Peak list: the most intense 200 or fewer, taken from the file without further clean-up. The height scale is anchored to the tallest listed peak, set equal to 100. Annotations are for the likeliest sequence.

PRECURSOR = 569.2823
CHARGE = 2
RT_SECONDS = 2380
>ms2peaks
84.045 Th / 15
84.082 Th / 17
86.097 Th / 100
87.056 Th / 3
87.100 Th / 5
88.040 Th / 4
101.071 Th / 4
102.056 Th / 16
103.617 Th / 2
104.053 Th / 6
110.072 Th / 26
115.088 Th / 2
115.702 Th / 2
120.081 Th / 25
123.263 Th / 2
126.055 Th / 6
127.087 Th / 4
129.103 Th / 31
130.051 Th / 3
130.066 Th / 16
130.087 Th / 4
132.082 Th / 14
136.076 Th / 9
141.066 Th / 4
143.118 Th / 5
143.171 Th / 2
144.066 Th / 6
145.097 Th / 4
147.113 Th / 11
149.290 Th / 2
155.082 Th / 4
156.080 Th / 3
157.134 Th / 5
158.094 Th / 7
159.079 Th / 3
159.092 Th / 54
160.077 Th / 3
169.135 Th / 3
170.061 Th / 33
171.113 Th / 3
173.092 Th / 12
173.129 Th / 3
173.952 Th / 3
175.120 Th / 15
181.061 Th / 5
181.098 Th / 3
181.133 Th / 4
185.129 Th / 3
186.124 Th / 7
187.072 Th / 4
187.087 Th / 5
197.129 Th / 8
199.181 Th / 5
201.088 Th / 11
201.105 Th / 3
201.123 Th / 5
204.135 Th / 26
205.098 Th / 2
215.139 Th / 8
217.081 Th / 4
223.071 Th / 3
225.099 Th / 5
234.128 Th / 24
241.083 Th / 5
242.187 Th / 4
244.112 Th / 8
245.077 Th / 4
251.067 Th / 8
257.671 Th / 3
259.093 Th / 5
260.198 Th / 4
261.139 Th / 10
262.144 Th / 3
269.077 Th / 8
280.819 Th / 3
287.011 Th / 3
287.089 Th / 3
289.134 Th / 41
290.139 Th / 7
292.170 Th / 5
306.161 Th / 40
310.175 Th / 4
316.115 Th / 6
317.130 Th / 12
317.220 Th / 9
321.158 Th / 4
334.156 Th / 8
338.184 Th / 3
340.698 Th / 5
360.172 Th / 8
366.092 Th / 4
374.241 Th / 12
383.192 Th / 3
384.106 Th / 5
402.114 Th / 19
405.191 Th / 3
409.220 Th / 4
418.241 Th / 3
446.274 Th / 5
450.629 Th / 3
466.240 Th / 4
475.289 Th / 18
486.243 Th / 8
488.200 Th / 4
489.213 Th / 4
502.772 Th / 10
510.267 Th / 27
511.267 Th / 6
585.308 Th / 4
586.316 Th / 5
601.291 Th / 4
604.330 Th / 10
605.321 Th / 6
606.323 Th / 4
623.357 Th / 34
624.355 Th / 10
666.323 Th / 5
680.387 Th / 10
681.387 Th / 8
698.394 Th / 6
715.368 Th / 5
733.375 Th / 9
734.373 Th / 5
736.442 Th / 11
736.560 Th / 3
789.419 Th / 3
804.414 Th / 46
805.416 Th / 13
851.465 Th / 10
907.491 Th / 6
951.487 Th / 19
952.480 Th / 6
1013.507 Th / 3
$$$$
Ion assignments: {"147.113": "y1 +K", "204.135": "y2 +G", "317.220": "y3 +L", "374.241": "y4 +G", "475.289": "y5 +T", "604.330": "y6 +E", "733.375": "y7 +E", "804.414": "y8 +A", "951.487": "y9 +F", "334.156": "b2 +WF", "405.191": "b3 +A", "129.103": "y1-H2O", "130.087": "y1-NH3", "186.124": "y2-H2O", "586.316": "y6-H2O", "715.368": "y7-H2O", "306.161": "a2", "84.045": "Imm-E-H2O", "84.082": "Imm-K-NH3", "86.097": "Imm-L/I", "102.056": "Imm-E", "120.081": "Imm-F", "159.092": "Imm-W", "87.100": "Imm-L/I isotope", "734.373": "y7 isotope", "805.416": "y8 isotope"}
Proposed peptide: WFAEETGLGK [secure, 99%]
Elemental formula: C53H76N12O16 | Calculated mass: 1136.5502 Da | Matched intensity: 41% | Bond coverage: 9 of 9 | Order not shown by the fragments: none
Another precursor seems to contribute: EIESHC[Carbamidomethyl]ANFGLDAELVSHSR, charge 4, m/z 568.52; its peaks: y1 175.120, y4 486.243, y5 585.308, y6 698.394, y9 1013.507

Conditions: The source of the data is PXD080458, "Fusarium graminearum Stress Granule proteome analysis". The sample is from Fusarium graminearum. Enzyme: trypsin. Run on Q Exactive.